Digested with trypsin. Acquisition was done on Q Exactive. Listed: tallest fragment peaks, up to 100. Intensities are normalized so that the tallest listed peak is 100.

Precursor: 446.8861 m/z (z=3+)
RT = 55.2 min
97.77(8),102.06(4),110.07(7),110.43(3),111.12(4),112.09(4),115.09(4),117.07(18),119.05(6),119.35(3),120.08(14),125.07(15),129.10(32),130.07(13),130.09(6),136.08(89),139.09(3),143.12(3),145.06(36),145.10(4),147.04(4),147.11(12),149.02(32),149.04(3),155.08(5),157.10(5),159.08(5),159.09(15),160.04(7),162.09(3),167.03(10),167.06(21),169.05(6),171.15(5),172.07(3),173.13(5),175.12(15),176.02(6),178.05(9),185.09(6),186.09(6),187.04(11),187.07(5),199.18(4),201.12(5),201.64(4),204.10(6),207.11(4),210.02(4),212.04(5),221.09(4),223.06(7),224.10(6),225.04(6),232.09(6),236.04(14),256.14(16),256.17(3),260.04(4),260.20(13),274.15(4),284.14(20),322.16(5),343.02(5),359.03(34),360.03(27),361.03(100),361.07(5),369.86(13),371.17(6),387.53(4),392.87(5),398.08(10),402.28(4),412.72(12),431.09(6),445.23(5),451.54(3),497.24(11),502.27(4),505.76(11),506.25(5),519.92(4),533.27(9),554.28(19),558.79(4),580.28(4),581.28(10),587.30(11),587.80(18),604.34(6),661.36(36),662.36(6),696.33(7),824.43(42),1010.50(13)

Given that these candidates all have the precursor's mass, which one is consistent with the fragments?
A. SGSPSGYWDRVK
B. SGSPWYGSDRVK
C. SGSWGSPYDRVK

Select B (SGSPWYGSDRVK). Series b and y, matched ions: 8 for A, 12 for B and 6 for C.

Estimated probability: 0.99
Fragment assignments:
ion	m/z
y1	147.11
y3	402.28
y3^2	201.64
y5	604.34
y6	661.36
y7	824.43
y7^2	412.72
y8	1010.50
y8^2	505.76
y9^2	554.28
y9^3	369.86
b2	145.06
b3	232.09
y1-H2O	129.10
y1-NH3	130.09
y8-NH3^2	497.24
a2	117.07
a3	204.10
internal-SPW	371.17
imm R-NH3	112.09
imm Y	136.08
imm W	159.09